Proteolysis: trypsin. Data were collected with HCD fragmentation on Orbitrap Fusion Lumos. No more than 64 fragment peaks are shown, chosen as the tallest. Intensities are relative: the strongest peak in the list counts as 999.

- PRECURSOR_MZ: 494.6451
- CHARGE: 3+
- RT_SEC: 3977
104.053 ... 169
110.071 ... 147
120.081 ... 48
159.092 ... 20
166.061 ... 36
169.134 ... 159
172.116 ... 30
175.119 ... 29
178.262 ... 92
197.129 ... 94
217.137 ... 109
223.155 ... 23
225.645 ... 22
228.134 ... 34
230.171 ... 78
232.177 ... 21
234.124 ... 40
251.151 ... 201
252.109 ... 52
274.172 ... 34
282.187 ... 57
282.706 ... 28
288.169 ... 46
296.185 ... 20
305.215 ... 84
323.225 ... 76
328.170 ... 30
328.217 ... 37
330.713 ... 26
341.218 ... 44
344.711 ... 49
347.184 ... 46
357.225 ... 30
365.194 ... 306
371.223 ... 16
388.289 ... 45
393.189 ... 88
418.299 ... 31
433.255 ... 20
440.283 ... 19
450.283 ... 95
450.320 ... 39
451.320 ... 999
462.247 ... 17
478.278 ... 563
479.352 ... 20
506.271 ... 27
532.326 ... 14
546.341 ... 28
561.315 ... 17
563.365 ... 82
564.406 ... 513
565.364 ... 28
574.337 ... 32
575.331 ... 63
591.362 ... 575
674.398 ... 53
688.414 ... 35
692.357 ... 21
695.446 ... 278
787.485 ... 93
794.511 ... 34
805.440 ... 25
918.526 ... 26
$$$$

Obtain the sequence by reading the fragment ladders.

Charge 3+ and m/z 494.6451 put the neutral mass of the precursor at 1480.913 Da.

y ladder as read from the C-terminus, with water plus a proton (19.018) as the base:
y1 451.320: +432.302 = K(+304.21)
y2 564.406: +113.086 = L/I
y3 695.446: +131.040 = M
y4 794.511: +99.065 = V
Remainder from the last y ion to MH+: 687.41 = residues not identified by this step

From the N-terminus, the b series, with one proton (1.007) as its origin:
b2 251.151: +250.144 = possibly H + L/I (order not shown)
b3 365.194: +114.043 = N
b4 478.278: +113.084 = L/I
b5 591.362: +113.084 = L/I
b6 688.414: +97.052 = P
b7 787.485: +99.071 = V
b8 918.526: +131.041 = M
MH+ - H2O - last b ion: 545.38 = possibly K(+304.21) + L/I (order not shown)

Putting the steps together: {250.144}NLLPVMLK(tmtpro). This is not a full sequence. Any L could be I.

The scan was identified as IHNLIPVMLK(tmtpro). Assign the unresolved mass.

250.144: IH, 250.143 by calculation
Peptide mass: 1480.912 Da (calculated).

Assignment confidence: high
Labelled peaks:
451.320 y(1)
564.406 y(2)
282.706 y(2)^2
695.446 y(3)
794.511 y(4)
251.151 b(2)
365.194 b(3)
478.278 b(4)
591.362 b(5)
296.185 b(5)^2
688.414 b(6)
344.711 b(6)^2
787.485 b(7)
918.526 b(8)
347.184 b(3)-H2O
574.337 b(5)-NH3
223.155 a(2)
450.283 a(4)
563.365 a(5)
169.134 internal PV-CO
197.129 internal PV
228.134 internal NL
252.109 internal HN
328.170 internal PVM
341.218 internal NLI
104.053 imm M
110.071 imm H
305.215 intact tag